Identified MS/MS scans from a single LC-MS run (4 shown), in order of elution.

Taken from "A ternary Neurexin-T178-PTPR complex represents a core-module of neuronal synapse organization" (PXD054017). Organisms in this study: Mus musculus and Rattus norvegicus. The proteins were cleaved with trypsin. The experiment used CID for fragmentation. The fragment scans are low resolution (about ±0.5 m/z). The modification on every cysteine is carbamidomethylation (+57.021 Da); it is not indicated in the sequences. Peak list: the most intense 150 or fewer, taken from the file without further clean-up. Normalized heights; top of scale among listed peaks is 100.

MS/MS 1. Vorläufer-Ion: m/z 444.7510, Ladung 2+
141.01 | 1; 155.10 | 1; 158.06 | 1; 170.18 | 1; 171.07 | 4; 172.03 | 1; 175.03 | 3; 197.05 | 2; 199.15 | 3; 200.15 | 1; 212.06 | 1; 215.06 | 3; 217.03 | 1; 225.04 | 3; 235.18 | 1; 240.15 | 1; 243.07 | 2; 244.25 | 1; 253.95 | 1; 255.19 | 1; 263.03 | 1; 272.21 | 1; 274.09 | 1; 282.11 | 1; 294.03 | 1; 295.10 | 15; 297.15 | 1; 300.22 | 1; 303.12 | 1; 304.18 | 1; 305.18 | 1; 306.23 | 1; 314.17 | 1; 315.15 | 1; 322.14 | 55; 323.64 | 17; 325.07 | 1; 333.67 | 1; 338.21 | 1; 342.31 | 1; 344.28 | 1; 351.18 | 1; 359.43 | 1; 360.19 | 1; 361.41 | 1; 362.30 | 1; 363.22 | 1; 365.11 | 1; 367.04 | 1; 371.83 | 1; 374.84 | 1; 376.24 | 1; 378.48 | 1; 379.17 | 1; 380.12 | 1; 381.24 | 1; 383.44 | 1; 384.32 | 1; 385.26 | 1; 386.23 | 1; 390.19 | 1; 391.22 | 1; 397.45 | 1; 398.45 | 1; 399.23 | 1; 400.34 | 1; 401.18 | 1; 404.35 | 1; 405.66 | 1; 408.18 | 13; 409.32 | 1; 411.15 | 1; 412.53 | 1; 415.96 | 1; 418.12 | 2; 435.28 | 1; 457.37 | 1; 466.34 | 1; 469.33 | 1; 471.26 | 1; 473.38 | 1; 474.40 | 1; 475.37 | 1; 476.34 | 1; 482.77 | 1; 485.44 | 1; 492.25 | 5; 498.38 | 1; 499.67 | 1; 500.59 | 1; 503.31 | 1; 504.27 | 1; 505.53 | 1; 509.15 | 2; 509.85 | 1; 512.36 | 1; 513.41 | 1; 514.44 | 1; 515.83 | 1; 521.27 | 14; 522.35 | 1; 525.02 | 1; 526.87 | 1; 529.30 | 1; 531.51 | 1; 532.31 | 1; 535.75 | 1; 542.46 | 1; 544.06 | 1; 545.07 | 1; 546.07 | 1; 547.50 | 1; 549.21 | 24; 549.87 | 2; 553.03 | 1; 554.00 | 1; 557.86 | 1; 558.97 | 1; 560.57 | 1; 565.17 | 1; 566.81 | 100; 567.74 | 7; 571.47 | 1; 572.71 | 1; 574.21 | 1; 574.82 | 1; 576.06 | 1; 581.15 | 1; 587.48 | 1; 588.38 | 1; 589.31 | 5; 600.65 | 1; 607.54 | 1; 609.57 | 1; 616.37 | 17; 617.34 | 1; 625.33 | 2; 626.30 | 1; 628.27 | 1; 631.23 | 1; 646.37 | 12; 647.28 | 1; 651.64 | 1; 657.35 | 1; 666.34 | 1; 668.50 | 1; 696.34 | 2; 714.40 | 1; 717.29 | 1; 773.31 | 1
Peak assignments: 175.03 y1 | 322.14 y2 | 492.25 y4 | 589.31 y5 | 295.10 y5++ | 646.37 y6 | 323.64 y6++ | 225.04 b2-H2O | 549.21 b6-H2O | 696.34 b7-H2O | 215.06 a2 | 647.28 y6 isotope
Peptide call: ELGPGLFR
Reliability: 0.99

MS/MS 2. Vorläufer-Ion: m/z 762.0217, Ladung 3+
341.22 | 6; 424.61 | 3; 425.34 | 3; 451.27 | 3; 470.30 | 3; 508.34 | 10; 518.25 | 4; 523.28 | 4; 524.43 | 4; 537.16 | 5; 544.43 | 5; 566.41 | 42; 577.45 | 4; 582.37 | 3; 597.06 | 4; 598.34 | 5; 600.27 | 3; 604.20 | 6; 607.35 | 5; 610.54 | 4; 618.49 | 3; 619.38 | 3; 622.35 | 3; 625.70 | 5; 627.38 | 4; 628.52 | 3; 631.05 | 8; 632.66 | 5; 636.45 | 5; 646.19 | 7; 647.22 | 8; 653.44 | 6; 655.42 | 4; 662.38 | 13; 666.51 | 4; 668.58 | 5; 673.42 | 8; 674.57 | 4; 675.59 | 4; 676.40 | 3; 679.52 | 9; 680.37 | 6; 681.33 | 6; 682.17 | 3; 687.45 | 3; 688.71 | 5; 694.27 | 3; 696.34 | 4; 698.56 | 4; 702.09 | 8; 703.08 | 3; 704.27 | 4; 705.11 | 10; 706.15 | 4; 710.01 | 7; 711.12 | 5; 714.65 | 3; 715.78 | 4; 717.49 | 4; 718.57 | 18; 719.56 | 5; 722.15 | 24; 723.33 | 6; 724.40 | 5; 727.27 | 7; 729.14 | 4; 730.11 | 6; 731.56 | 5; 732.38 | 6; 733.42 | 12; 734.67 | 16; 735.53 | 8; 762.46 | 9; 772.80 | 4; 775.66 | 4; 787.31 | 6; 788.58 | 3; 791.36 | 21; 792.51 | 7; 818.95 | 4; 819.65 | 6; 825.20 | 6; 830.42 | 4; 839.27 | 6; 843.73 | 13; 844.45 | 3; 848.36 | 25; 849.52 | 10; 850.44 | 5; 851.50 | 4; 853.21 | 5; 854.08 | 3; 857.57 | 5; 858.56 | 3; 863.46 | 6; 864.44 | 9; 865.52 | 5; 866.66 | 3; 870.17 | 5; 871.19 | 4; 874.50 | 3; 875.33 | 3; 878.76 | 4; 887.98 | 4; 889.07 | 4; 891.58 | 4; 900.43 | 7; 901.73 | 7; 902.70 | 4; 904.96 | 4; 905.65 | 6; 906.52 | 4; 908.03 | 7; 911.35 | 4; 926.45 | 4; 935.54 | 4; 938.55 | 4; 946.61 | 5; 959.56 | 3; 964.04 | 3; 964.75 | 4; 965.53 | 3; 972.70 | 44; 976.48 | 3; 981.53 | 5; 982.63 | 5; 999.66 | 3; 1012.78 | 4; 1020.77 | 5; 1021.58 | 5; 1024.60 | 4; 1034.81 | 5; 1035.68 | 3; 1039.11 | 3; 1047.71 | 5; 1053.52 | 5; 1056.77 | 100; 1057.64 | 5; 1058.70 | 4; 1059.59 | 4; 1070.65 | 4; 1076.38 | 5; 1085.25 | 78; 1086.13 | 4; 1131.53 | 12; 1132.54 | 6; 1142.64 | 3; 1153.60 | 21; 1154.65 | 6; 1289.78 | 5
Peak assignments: 341.22 y4 | 470.30 y5 | 607.35 y6 | 791.36 y8 | 848.36 y9 | 1131.53 y11 | 566.41 y11++ | 631.05 y12++ | 508.34 b5 | 636.45 b6 | 864.44 b8 | 1153.60 b10 | 972.70 b17++ | 1056.77 b19++ | 1085.25 b20++ | 792.51 y8 isotope | 849.52 y9 isotope | 865.52 b8 isotope | 1132.54 y11 isotope | 1154.65 b10 isotope
Peptide call: AHTVVQLDCEPWGPSHEPAGP
Reliability: 0.99

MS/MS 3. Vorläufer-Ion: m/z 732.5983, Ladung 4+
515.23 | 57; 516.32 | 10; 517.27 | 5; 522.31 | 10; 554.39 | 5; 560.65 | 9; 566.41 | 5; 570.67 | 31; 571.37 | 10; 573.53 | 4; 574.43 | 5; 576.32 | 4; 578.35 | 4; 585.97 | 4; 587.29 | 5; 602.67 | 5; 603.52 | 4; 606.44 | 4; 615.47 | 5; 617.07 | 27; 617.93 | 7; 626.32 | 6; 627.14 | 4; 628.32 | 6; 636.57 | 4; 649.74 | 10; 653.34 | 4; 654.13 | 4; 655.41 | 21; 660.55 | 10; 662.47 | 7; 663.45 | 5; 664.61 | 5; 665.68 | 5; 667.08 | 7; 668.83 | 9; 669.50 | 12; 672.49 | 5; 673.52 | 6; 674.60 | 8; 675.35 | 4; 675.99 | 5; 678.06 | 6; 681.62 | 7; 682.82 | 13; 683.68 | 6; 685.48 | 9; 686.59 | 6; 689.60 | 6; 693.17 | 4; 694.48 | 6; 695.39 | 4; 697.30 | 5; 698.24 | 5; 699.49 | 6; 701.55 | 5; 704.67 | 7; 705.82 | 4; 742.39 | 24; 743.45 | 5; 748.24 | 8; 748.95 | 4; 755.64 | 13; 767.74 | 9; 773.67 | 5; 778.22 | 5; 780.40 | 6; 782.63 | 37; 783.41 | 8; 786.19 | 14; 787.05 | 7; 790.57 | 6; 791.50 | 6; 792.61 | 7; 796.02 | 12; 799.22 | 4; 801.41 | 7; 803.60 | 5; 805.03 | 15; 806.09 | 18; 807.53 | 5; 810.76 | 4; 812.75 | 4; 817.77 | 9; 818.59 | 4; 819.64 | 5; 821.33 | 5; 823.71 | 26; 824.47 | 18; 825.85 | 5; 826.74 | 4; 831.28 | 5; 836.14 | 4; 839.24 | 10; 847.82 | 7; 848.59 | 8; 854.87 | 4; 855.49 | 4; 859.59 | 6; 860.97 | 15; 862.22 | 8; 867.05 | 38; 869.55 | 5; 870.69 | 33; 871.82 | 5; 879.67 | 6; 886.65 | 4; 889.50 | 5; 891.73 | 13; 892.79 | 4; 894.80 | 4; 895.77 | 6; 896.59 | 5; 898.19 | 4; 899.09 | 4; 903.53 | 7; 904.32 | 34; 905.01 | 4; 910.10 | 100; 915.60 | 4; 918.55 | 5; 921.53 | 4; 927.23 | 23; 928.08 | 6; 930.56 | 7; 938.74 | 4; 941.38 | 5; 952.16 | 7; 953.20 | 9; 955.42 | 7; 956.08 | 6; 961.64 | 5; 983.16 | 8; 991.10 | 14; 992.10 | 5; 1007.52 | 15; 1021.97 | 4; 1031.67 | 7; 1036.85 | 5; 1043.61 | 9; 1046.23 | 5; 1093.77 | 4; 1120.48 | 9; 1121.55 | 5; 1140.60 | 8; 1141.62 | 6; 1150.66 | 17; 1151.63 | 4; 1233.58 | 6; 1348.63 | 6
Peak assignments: 515.23 y4 | 628.32 y5 | 685.48 y6 | 742.39 y7 | 855.49 y8 | 669.50 y12++ | 904.32 y16++ | 1007.52 b10 | 1120.48 b11 | 1233.58 b12 | 1348.63 b13 | 796.02 b15++ | 1150.66 b22++ | 516.32 y4 isotope | 743.45 y7 isotope | 1121.55 b11 isotope
Peptide call: TPFTASGESEILDLEGDM(ox)YLGGLPENR
Reliability: 0.90

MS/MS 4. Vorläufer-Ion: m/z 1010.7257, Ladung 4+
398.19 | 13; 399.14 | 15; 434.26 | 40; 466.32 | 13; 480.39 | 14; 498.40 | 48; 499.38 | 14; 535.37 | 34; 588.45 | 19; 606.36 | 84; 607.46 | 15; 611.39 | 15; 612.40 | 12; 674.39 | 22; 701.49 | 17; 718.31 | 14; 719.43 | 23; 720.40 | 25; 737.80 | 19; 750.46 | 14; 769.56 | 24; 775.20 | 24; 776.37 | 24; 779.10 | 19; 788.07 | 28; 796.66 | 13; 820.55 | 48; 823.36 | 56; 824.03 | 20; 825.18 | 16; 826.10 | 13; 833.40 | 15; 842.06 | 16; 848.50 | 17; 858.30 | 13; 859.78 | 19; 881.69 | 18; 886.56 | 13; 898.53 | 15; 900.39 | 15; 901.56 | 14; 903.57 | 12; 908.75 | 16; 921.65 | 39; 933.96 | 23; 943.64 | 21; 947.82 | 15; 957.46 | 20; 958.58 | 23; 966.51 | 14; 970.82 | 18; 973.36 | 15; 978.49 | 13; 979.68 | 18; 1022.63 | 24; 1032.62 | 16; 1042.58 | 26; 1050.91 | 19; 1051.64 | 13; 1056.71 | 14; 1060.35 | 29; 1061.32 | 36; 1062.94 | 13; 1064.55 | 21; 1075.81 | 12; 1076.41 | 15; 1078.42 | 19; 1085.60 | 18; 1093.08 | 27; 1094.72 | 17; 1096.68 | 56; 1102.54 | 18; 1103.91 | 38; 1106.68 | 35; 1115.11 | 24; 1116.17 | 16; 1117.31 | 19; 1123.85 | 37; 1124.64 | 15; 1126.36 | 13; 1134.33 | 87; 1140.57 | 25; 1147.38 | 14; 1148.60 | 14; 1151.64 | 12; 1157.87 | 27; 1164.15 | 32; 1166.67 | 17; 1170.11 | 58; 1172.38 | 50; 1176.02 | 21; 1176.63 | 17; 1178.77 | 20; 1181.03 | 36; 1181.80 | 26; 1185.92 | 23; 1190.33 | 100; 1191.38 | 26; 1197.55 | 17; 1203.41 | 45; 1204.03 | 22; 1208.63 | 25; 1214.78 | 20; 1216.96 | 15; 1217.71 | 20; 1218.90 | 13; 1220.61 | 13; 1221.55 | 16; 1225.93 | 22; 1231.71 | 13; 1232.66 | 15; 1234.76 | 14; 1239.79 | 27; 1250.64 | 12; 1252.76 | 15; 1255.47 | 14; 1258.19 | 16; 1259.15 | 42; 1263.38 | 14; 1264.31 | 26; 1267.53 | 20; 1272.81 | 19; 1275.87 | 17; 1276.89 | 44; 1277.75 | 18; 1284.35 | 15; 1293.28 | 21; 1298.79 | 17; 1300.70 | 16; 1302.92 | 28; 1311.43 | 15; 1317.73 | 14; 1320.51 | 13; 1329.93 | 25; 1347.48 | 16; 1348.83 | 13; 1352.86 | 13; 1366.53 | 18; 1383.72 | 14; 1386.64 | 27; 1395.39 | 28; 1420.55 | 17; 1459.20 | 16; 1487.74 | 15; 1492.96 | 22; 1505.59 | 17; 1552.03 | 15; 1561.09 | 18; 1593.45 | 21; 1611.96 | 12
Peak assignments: 434.26 y4 | 535.37 y5 | 606.36 y6 | 719.43 y7 | 820.55 y8 | 921.65 y9 | 1022.63 y10 | 1123.85 y11 | 1252.76 y12 | 1383.72 y13 | 1060.35 y20++ | 1275.87 y24++ | 1311.43 y25++ | 498.40 b5 | 769.56 b8 | 1102.54 b11 | 1231.71 b12 | 1178.77 b23++ | 1272.81 b25++ | 1459.20 b28++ | 480.39 b5-H2O | 1300.70 b13-H2O | 499.38 b5 isotope | 607.46 y6 isotope
Peptide call: LVGEVPSSMTTESTATAMQSEMSTSIMETTTTLATSTAR
Reliability: 0.90